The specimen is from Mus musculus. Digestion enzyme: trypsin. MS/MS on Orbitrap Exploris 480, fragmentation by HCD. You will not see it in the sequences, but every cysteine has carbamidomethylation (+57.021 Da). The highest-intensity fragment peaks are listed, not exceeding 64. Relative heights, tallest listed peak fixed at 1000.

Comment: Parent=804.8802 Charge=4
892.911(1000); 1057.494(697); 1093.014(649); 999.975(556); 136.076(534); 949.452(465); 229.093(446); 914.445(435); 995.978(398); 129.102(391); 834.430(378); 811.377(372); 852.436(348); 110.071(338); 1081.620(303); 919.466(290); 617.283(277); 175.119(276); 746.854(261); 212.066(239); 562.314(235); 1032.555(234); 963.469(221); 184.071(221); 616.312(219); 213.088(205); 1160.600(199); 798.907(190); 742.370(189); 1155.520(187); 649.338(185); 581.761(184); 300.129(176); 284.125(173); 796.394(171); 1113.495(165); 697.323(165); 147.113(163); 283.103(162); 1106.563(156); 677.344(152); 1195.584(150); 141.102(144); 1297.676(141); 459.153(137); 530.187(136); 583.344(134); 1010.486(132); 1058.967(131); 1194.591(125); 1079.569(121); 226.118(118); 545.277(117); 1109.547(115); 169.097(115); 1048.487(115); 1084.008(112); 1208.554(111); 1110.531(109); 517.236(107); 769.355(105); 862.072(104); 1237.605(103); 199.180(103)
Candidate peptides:
#1 DKVAMAPDGNGGLYCALADHQILEDMKQR, 0.90
Modifications: only the fixed ones | Precursor error: -7.6 ppm | Cleavages seen: 16 of 28 | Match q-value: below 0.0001 | Protein: UDP-N-acetylhexosamine pyrophosphorylase-like protein 1 (Uap1l1, Q3TW96) | Position in protein: 217-245 | Organism: Mus musculus
Matched peaks: 136.076 = imm(Y) | 229.093 = int. GNG | 914.445 = y_15++ | 995.978 = y_16++ | 834.430 = y_14++ | 811.377 = b_8-NH3+ | 110.071 = imm(H) | 919.466 = y_7+ | 175.119 = y_1+ | 562.314 = y_4+ | 1032.555 = y_8+ | 616.312 = b_6+ | 1160.600 = y_9+ | 798.907 = y_13++ | 742.370 = y_12++ | 649.338 = y_10++ | 284.125 = int. APD | 1113.495 = b_12+ | 677.344 = y_5+ | 1297.676 = y_10+ | 226.118 = b_2-H2O+ | 545.277 = b_5+ | 1109.547 = y_19++ | 1084.008 = b_21-H2O++ | 1208.554 = b_13-H2O+